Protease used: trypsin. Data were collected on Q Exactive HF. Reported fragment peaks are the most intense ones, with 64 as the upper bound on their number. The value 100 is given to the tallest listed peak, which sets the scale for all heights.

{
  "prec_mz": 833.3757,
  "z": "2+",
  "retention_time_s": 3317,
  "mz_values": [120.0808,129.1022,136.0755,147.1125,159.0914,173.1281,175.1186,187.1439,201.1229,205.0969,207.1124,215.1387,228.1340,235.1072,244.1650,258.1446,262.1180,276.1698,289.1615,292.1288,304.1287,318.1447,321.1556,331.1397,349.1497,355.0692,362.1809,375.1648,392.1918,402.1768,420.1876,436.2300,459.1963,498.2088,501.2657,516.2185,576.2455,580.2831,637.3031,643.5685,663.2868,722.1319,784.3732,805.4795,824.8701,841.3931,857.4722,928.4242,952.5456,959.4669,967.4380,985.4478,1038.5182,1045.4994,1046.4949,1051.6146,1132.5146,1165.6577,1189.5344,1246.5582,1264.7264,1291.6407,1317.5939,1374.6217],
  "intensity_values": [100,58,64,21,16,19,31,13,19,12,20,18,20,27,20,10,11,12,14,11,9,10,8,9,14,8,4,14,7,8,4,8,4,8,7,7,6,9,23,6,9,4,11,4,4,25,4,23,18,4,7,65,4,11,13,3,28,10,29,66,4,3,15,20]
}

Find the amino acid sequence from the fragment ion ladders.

The precursor's neutral mass is 1664.737 Da, given m/z 833.3757 and charge 2+.

y series, C-terminal end first, starting from the mass of water plus a proton (19.018):
y1 175.1186: +156.1008 = R
y ion 289.1615: +114.0429 = possibly N, or G + G
y ion 436.2300: +147.0685 = F
y ion 580.2831: +144.0531 = a gap consistent with G + S
y ion 637.3031: +57.0200 = G
y ion 784.3732: +147.0701 = F
y ion 841.3931: +57.0199 = G
y ion 928.4242: +87.0311 = S
y ion 985.4478: +57.0236 = G
y ion 1132.5146: +147.0668 = F
y ion 1189.5344: +57.0198 = G
y ion 1246.5582: +57.0238 = G
y ion 1317.5939: +71.0357 = A
y ion 1374.6217: +57.0278 = G
From the last y ion to the intact peptide (MH+): 291.12 = a gap consistent with Q + Y

We read the b series from the N-terminus, starting from a proton (1.007):
b ion 292.1288: +291.1215 = a gap consistent with Q + Y
b ion 349.1497: +57.0209 = G
b ion 420.1876: +71.0379 = A

Partial sequence: <291.1215>GAGGFGSGFG<144.0531>F<114.0429>R.

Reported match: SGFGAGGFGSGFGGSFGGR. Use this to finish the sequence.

291.1215 = SGF (calculated 291.122)
144.0531 = GS (calculated 144.053)
114.0429 = GG (calculated 114.043)
Whole peptide: calculated 1664.733 Da, measured 1664.737.

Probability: 99%
Assignments:
120.0808 F immonium
1246.5582 y14+
985.4478 y11+
175.1186 y1+
1189.5344 y13+
1132.5146 y12+
235.1072 internal SF
841.3931 y9+
928.4242 y10+
637.3031 y7+
1374.6217 y16+
207.1124 internal SF-CO
1317.5939 y15+
349.1497 b4+
289.1615 y3+
205.0969 internal GF
262.1180 internal GFG
784.3732 y8+
292.1288 b3+
331.1397 b4-H2O+
580.2831 y6+
663.2868 b8-H2O+
321.1556 a4+
402.1768 b5-H2O+
436.2300 y4+
392.1918 a5+
516.2185 b7-H2O+
967.4380 y11-H2O+
459.1963 b6-H2O+
420.1876 b5+